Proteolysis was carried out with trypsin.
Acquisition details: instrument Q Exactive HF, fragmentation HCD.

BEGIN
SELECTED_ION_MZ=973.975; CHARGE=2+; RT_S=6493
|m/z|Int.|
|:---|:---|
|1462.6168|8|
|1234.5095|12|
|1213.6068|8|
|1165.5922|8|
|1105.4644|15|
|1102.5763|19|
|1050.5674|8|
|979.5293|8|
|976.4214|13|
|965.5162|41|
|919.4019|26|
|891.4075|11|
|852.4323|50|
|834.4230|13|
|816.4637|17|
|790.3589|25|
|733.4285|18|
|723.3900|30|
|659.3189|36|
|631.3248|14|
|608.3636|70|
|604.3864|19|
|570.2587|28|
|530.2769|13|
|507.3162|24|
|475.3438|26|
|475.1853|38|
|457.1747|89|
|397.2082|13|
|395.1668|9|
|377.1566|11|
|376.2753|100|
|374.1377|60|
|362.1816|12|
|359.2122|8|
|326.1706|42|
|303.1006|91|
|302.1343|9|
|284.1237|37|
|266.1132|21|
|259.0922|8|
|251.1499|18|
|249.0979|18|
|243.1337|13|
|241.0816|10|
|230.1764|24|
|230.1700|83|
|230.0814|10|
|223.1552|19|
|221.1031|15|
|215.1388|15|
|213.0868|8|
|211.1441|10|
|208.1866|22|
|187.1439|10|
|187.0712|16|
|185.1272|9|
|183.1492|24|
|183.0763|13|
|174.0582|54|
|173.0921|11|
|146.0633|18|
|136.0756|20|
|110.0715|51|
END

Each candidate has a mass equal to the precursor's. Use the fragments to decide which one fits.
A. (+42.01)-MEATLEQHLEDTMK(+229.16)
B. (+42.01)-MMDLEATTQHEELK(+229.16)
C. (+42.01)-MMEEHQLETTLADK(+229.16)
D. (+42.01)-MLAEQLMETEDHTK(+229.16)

Selected: A, (+42.01)-MEATLEQHLEDTMK(+229.16).

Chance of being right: 99%
Peaks accounted for: 110.0715 is immonium H | 146.0633 is a1 | 173.0921 is int. AT | 174.0582 is b1 | 187.1439 is int. TL-CO | 215.1388 is int. TL | 223.1552 is int. HL-CO | 230.1700 is whole tag | 243.1337 is int. LE | 251.1499 is int. HL | 284.1237 is int. EAT-H2O | 302.1343 is int. EAT | 303.1006 is b2 | 374.1377 is b3 | 376.2753 is y1 | 377.1566 is int. EQH-H2O | 395.1668 is int. EQH | 457.1747 is b4-H2O | 475.1853 is b4 | 507.3162 is y2 | 570.2587 is b5-H2O | 608.3636 is y3 | 723.3900 is y4 | 834.4230 is y5-H2O | 852.4323 is y5 | 965.5162 is y6 | 1102.5763 is y7 | 1213.6068 is y8-NH3